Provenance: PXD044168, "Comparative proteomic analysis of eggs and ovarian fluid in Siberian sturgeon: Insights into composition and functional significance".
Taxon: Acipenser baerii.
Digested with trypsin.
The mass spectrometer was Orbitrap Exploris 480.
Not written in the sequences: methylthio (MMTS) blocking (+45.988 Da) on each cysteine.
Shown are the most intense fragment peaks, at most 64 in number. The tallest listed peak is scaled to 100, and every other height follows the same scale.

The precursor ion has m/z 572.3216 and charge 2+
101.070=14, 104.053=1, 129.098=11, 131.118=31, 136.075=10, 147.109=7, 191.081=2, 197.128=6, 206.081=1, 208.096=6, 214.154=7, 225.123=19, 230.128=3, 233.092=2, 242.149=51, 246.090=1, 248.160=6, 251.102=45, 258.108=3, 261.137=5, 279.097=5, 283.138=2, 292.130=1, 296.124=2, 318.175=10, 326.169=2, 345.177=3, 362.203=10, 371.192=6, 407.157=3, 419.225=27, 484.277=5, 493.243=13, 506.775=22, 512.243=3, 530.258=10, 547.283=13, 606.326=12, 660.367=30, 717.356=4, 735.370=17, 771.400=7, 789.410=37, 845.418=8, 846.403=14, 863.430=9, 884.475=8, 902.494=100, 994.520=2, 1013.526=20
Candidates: {"IQLELQTGNK": "very high, 99%"}
Mods: none | Formula: C49H86N14O17 | Calculated mass: 1142.6295 Da | Precursor error: -0.8 ppm | Share of listed intensity explained: 61% | Precursor neutral mass: 1142.629 Da | Stretches of unproven order: I1-Q2, G8-K10
Explained peaks:
101.070: imm Q
214.154: a2
225.123: b2-NH3
242.149: b2
318.175: y3
371.192: internal QLE
419.225: y4
484.277: b4
506.775: y9-H2O++
530.258: y5-NH3
547.283: y5
660.367: y6
771.400: y7-H2O
789.410: y7
884.475: y8-H2O
902.494: y8
1013.526: y9-NH3
Probable co-eluting peptide: DYQELMNTK (2+), giving y2 248.160, b2 279.097, y3 362.203, b3 407.157, y4 493.243, y5 606.326, y6 735.370, y7 863.430